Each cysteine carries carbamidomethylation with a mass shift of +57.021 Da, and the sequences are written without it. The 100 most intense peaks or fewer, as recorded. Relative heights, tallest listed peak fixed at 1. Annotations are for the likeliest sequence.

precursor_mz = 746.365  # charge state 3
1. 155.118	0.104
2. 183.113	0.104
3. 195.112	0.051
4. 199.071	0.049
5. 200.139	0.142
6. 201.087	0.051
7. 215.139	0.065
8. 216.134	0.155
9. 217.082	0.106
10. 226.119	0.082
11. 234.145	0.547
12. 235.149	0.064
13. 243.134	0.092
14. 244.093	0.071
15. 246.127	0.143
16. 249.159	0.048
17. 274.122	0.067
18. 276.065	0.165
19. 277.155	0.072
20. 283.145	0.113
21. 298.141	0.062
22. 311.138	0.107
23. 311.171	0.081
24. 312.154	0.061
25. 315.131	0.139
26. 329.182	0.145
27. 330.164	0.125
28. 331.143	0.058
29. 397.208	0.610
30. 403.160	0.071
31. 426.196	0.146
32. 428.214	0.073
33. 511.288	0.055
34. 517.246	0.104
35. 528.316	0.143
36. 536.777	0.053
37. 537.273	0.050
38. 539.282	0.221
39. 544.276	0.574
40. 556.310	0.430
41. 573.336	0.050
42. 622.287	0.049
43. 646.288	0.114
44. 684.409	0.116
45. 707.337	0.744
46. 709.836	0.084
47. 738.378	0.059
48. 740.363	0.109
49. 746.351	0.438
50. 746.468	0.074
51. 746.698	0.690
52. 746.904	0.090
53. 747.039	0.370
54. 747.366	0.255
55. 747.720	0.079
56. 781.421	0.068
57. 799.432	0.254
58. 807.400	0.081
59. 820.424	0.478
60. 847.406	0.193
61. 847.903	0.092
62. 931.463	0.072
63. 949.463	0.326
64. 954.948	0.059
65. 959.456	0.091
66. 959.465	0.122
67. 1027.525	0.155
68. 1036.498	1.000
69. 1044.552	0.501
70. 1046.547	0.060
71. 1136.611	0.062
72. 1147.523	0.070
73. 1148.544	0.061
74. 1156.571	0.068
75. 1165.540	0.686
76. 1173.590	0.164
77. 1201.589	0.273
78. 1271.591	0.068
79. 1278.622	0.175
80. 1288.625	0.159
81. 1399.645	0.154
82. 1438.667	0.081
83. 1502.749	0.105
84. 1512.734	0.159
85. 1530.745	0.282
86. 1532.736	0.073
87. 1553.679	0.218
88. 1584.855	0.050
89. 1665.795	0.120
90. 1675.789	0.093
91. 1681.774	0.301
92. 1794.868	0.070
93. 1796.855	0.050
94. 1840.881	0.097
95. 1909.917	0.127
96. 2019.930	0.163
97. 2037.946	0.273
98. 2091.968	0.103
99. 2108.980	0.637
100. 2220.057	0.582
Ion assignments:
- 183.113: b(2)-NH3
- 199.071: ES-H2O internal
- 200.139: b(2)
- 201.087: AE internal
- 215.139: LE-CO internal
- 216.134: y(2)-H2O
- 217.082: ES internal
- 234.145: y(2)
- 235.149: y(2) M+1
- 243.134: LE internal
- 244.093: EN internal
- 246.127: CL-CO internal
- 249.159: LY-CO internal
- 274.122: CL internal
- 276.065: DC internal
- 277.155: LY internal
- 283.145: YF-CO internal
- 311.138: YF internal
- 311.171: b(3)-H2O
- 312.154: b(3)-NH3
- 315.131: AEN internal
- 329.182: b(3)
- 330.164: LES internal
- 397.208: y(3)
- 426.196: b(4)-NH3
- 428.214: AENI internal
- 517.246: IKDC internal
- 528.316: a(5)
- 536.777: b(9)²⁺
- 539.282: b(5)-NH3
- 544.276: y(4)
- 556.310: b(5)
- 684.409: b(6)
- 707.337: y(5)
- 740.363: p-H2O³⁺
- 781.421: b(7)-H2O
- 799.432: b(7)
- 820.424: y(6)
- 847.406: b(14)²⁺
- 847.903: b(14)²⁺ M+1
- 931.463: y(7)-H2O
- 949.463: y(7)
- 954.948: y(15)²⁺
- 959.465: b(8)
- 1036.498: y(8)
- 1147.523: y(9)-H2O
- 1165.540: y(9)
- 1173.590: a(10)
- 1201.589: b(10)
- 1271.591: b(11)-NH3
- 1278.622: y(10)
- 1288.625: b(11)
- 1399.645: b(12)-H2O
- 1438.667: y(11)
- 1502.749: a(13)
- 1512.734: b(13)-H2O
- 1530.745: b(13)
- 1553.679: y(12)
- 1675.789: b(14)-H2O
- 1681.774: y(13)
- 1794.868: y(14)
- 1840.881: b(15)
- 2019.930: y(16)-H2O
- 2037.946: y(16)
- 2091.968: y(17)-NH3
- 2108.980: y(17)
Top hit: KAENIKDCLESELYFYSK [confident]
Explained intensity: 72% | Cleavages seen: 16 of 17 | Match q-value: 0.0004 | Protein: Peptidase S9 prolyl oligopeptidase catalytic domain-containing protein (NEMVEDRAFT_v1g163628, A7RWV1) | Location: 621-638 | Organism: Nematostella vectensis | Neutral mass: 2236.073 Da | Residues whose order the peaks leave open: S17-K18

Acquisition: Species: Nematostella vectensis. The enzyme used for digestion was trypsin. Instrument: Q Exactive. Charge deconvolution was applied to those fragments whose charge was readable.